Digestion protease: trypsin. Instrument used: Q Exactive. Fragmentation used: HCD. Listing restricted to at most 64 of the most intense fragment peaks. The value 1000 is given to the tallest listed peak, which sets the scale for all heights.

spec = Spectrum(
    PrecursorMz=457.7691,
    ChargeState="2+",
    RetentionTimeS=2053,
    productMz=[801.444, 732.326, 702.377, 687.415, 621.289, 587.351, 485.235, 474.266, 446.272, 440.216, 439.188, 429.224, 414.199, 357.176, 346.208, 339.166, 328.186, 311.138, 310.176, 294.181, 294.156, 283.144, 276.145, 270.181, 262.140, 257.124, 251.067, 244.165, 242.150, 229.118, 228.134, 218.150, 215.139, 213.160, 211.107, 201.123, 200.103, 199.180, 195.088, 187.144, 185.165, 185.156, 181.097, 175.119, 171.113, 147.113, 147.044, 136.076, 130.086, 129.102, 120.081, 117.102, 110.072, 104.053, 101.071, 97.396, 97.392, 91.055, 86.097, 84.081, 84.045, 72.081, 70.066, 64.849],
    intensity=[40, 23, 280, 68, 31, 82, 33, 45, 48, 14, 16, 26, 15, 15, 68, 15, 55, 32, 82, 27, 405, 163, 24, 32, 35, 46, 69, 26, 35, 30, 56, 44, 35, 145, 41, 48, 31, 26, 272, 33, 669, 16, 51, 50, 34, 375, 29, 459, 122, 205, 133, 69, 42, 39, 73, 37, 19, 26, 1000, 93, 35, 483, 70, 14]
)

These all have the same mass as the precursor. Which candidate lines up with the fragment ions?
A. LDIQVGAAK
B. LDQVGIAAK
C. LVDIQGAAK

Answer: C

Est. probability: 0.99
Annotated peaks:
72.08: immonium V
84.05: immonium Q-NH3
84.08: immonium K-NH3
86.10: immonium L/I
101.07: immonium Q
129.10: y1-H2O
130.09: y1-NH3
147.11: y1
185.17: a2
200.10: internal GAA
201.12: y2-NH3
213.16: b2
218.15: y2
229.12: internal DI
242.15: internal IQ
257.12: internal QGA
294.18: y6++
310.18: b3-H2O
328.19: b3
346.21: y4
357.18: internal DIQ
414.20: internal DIQG
474.27: y5
587.35: y6
702.38: y7
801.44: y8